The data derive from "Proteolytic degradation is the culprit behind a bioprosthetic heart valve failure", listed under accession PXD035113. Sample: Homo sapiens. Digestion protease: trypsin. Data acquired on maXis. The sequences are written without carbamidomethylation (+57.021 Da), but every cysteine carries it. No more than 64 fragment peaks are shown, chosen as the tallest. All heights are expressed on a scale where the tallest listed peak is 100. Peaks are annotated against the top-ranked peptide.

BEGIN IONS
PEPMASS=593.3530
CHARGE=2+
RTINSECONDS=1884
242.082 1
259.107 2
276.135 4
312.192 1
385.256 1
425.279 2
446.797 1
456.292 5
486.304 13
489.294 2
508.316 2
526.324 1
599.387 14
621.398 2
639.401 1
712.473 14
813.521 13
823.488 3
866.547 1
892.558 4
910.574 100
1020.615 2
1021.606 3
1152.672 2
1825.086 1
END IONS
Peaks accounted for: 385.256 y3 +LPR, 486.304 y4 +T, 599.387 y5 +L, 712.473 y6 +L, 813.521 y7 +T, 910.574 y8 +P, 276.135 b2 +FQ, 892.558 y8-H2O, 1020.615 y9-H2O, 1021.606 y9-NH3, 259.107 b2-NH3, 312.192 int(PTL), 425.279 int(PTLL), 526.324 int(PTLLT)
Match: FQPTLLTLPR (99%)
Mods: none
Chemical formula: C56H92N14O14
Monoisotopic mass: 1184.6917 Da
Precursor error: -0.2 ppm
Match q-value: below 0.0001
Protein match: Plasma protease C1 inhibitor (SERPING1, P05155)
Protein positions: 391-400
Neutral mass: 1184.691 Da
Order not fixed by the main ion series: F1-Q2, L8-R10